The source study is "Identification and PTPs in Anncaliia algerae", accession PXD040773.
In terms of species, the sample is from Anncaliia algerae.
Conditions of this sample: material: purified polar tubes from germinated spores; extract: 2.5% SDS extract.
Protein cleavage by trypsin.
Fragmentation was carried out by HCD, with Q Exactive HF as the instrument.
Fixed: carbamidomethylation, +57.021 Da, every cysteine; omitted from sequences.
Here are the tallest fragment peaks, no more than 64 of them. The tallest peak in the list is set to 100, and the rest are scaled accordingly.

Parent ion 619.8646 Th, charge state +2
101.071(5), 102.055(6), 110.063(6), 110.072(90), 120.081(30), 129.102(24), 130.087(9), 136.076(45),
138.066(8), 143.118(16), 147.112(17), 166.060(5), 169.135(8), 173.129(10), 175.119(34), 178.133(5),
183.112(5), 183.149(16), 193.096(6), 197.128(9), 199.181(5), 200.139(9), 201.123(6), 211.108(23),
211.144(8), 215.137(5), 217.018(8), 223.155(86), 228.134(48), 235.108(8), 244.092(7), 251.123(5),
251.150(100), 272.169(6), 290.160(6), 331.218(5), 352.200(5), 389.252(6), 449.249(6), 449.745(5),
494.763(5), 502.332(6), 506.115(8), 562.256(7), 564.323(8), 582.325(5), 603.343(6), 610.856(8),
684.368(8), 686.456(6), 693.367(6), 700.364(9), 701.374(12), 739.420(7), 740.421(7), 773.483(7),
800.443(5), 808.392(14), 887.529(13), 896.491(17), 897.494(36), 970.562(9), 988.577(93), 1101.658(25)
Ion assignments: 175.119 -> y_1, 389.252 -> y_3, 502.332 -> y_4, 686.456 -> y_6, 773.483 -> y_7, 887.529 -> y_8, 988.577 -> y_9, 1101.658 -> y_10, 251.150 -> b_2, 352.200 -> b_3, 970.562 -> y_9-H2O, 223.155 -> a_2, 610.856 -> p-H2O^2, 197.128 -> int(LT-H2O), 215.137 -> int(LT), 110.072 -> imm H
Best hit: HLTNSAIITLR (confidence 0.99)
Modified residues: none
Monoisotopic mass: 1237.7143 Da
Intensity explained: 48%
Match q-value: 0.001
Protein: Uncharacterized protein (H312_01970, A0A059F044)
Protein's organism: Anncaliia algerae
Precursor neutral mass: 1237.715 Da
Order taken from the database: A6-I7, T9-L10